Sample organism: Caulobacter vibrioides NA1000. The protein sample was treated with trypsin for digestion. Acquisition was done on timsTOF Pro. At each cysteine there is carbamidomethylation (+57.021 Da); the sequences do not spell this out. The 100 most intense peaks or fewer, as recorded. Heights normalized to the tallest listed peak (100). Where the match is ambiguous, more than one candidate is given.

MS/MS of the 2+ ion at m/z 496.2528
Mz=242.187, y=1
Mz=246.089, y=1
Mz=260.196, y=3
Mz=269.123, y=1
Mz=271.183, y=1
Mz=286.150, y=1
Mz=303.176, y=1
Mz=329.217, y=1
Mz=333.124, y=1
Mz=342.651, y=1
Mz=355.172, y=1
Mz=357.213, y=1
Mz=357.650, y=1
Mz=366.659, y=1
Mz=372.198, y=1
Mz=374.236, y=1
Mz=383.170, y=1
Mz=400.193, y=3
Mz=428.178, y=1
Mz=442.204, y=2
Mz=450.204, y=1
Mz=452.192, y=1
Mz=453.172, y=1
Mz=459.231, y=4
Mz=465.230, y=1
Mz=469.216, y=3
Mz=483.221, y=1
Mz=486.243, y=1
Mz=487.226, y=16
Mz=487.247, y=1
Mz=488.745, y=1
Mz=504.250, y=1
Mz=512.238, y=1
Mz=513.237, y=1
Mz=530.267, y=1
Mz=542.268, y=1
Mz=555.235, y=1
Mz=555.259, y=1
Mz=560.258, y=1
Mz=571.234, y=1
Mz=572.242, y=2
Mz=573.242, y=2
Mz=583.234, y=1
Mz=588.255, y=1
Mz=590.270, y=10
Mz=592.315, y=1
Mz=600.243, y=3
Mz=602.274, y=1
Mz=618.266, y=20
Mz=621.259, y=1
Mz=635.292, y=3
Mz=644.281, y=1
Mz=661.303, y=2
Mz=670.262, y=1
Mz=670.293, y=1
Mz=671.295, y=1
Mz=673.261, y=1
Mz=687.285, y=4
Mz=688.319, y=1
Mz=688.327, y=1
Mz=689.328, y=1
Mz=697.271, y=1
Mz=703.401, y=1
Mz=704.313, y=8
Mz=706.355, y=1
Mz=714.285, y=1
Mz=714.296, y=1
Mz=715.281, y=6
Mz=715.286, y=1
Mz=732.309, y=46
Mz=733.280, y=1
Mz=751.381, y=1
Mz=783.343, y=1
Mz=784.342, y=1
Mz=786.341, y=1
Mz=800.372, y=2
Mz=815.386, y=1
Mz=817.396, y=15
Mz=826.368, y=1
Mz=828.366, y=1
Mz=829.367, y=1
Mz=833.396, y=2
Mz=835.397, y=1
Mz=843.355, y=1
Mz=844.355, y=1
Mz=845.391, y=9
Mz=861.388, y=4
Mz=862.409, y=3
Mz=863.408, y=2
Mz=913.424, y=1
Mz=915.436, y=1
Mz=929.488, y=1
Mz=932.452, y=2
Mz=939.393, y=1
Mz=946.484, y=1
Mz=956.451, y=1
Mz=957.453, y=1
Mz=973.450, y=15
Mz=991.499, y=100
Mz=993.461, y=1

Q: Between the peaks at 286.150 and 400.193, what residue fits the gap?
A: The step is 114.043; asparagine (N) has residue mass 114.043 and matches it.

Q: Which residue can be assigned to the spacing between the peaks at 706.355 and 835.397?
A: Peak-to-peak difference 129.042; matches glutamate (E), residue mass 129.043.

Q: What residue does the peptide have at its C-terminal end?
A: Lysine, i.e. K.

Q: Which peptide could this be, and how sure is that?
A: RENSMNIK, probability 99%

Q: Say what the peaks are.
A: 991.50 is precursor+; 732.31 is b6+; 618.27 is b5+; 487.23 is b4+; 817.40 is a7+; 590.27 is a5+; 845.39 is b7+; 704.31 is a6+; 715.28 is b6-NH3+; 459.23 is a4+; 469.22 is b4-H2O+; 400.19 is b3+; 260.20 is y2+; 374.24 is y3+; 828.37 is b7-NH3+; 286.15 is b2+; 366.66 is b6++; 835.40 is y7+; 829.37 is b7-NH3+ isotope; 357.21 is y3-NH3+; 242.19 is y2-H2O+; 592.32 is y5+; 706.36 is y6+; 372.20 is a3+; 383.17 is b3-NH3+; 269.12 is b2-NH3+; 246.09 is MN internal; 357.65 is b6-H2O++; 714.30 is b6-H2O+; 333.12 is NSM internal

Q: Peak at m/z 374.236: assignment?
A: For m/z 374.236, the assignment is y3+: the last 3 residues (NIK), charge 1+.

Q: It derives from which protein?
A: Small ribosomal subunit protein uS13 (rpsM, B8H4F6), residues 72 to 79.

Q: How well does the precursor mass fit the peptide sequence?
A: Calculated m/z: 496.2531; error: -0.6 ppm.